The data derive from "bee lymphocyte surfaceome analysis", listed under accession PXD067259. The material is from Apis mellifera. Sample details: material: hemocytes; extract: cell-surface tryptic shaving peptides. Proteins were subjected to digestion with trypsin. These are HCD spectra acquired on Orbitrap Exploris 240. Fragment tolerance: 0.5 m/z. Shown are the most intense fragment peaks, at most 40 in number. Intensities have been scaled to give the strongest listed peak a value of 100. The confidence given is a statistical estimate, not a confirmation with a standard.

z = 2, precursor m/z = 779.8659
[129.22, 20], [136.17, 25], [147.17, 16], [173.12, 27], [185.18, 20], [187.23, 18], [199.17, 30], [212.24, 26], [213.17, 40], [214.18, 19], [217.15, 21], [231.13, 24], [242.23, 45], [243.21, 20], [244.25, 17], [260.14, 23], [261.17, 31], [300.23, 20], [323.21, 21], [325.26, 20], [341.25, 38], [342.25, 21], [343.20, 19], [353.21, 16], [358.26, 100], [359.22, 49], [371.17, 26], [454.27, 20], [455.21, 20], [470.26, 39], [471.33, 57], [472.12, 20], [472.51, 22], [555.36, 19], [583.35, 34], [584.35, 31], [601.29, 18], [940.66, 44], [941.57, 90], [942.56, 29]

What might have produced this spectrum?
DGSETEPGSVELPNK
Reliability: 0.99

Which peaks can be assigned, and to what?
129.22  y1-H2O
147.17  y1
173.12  b2
260.14  b3
261.17  y2
341.25  y3-NH3
358.26  y3
371.17  b4-H2O
454.27  y4-NH3
471.33  y4
583.35  y5-NH3
601.29  b6-H2O
940.66  y9